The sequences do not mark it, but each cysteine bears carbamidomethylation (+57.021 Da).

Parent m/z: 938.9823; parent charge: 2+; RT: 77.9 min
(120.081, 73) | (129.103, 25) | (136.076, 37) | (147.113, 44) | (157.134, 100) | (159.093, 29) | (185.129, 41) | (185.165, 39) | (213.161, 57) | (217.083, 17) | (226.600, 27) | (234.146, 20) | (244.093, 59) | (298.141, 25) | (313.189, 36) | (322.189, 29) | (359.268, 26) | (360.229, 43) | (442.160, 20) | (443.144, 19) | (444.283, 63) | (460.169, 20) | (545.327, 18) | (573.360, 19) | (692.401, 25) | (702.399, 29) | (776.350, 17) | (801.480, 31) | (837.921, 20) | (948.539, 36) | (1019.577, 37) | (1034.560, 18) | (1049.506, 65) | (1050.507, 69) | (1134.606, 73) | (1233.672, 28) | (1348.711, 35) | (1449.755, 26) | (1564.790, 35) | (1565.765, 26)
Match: AIQDTDVDAFVEDVLVK - high
Modifications: none | Chemical formula: C83H133N19O30 | Monoisotopic mass: 1875.9466 Da | Bond coverage: 13 of 16 | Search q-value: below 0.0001 | Observed mass: 1875.950 Da | Residues whose order the peaks leave open: A1-I2, D13-V14, L15-V16
Assignments: {"F immonium": 120.081, "y1-18": 129.103, "y1": 147.113, "a2": 157.134, "b2": 185.129, "int(VL-28)": 185.165, "int(VL)": 213.161, "int(DT)": 217.083, "int(QD)": 244.093, "b3": 313.189, "y3": 359.268, "int(QDTD)": 460.169, "y5": 573.360, "y6": 702.399, "y7": 801.480, "y15-18(2+)": 837.921, "y8": 948.539, "y9": 1019.577, "y10": 1134.606, "y11": 1233.672, "y12": 1348.711, "y13": 1449.755, "y14": 1564.790}

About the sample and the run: Source species: Arabidopsis thaliana. Proteolysis was carried out with trypsin. The measurements used Orbitrap Exploris 240 as the mass spectrometer and HCD for fragmentation.